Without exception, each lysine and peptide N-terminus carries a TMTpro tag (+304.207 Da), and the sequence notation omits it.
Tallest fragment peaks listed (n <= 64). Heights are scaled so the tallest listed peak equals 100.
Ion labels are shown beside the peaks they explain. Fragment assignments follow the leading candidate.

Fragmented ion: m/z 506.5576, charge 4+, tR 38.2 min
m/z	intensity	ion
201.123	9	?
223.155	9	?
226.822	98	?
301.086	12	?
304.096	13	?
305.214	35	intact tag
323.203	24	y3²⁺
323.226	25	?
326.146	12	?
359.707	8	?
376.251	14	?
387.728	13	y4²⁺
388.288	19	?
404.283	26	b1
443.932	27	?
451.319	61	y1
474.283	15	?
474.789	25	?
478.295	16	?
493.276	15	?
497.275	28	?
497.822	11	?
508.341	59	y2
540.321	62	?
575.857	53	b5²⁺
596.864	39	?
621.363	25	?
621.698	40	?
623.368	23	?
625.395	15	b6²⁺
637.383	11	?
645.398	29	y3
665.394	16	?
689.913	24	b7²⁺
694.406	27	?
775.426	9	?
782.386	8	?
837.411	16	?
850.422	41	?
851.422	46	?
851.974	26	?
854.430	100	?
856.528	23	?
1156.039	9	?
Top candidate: VQEGKVEHGK, almost certain
Elemental formula: C71[13C]21H154N18[15N]6O25
Mass error: -1.5 ppm
Matched intensity: 28%
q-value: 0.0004
Residues the ladder does not order: Q2-K5

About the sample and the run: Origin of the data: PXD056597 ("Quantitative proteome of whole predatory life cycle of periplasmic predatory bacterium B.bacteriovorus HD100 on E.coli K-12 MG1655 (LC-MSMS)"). Source species: Bdellovibrio bacteriovorus HD100. Conditions of this sample: strain: HD100 and K-12 MG1655; material: cell pellet; genotype: wild type; medium: Ca/HEPES buffer. Digestion: trypsin. MS/MS acquired on Orbitrap Fusion Lumos.